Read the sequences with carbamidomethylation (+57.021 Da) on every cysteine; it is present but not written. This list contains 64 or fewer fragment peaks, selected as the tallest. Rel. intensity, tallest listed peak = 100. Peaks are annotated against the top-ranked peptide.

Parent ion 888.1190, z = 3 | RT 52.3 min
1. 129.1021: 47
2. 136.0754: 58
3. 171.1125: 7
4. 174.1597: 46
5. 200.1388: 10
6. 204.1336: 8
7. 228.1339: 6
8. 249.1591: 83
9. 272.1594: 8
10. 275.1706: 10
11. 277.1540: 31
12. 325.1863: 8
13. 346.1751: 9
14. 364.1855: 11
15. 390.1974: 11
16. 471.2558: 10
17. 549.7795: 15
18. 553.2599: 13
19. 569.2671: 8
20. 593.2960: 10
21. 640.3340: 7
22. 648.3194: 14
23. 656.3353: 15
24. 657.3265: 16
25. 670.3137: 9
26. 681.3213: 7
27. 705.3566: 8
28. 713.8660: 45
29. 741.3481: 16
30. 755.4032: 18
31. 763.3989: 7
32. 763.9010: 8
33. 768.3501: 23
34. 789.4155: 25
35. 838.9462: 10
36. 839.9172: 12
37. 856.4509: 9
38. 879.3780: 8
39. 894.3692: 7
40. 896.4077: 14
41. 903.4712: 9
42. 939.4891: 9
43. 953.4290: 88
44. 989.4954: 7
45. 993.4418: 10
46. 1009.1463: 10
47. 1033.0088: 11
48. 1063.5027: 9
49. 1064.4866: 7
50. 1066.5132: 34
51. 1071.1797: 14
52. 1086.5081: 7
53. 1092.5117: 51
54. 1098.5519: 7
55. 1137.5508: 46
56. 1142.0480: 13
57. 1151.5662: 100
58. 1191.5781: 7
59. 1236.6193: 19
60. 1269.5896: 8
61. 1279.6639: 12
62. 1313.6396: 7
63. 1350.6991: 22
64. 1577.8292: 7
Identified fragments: 204.1336 is y2, 275.1706 is y3, 390.1974 is y4, 553.2599 is y5, 681.3213 is y6, 768.3501 is y7, 896.4077 is y8, 953.4290 is y9, 1066.5132 is y10, 1137.5508 is y11, 1236.6193 is y12, 171.1125 is b2, 272.1594 is b3, 471.2558 is b5, 656.3353 is b7, 755.4032 is b8, 856.4509 is b9, 1098.5519 is b11, 1313.6396 is b13, 129.1021 is y1-H2O, 879.3780 is y8-NH3, 1151.5662 is y22-H2O 2+, 325.1863 is b4-H2O, 200.1388 is QV-CO internal, 228.1339 is QV internal, 136.0754 is immonium Y
Hits:
1) VATAQGQVTNQSQLVAIGQSQYDAGK [firm, 99%]
PTMs: none | Matched intensity: 49% | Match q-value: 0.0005 | Observed mass: 2661.335 Da
Probably co-isolated: YLSYSGAQHYVAM(ox)SGDEVGAVAKPDVVATSGSYR (4+), giving 277.1540 is b2, 364.1855 is b3, 569.2671 is y5, 670.3137 is y6, 741.3481 is y7, 939.4891 is y9, 1269.5896 is b11, 1279.6639 is y12, 1350.6991 is y13, 1577.8292 is y16

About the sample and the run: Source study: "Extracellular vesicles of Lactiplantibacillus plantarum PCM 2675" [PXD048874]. Sample conditions: organism: Lactiplantibacillus plantarum; strain: PCM 2675; material: extracellular vesicles; medium: MRS agar. Protease used: trypsin. Mass spectrometer used: Q Exactive HF.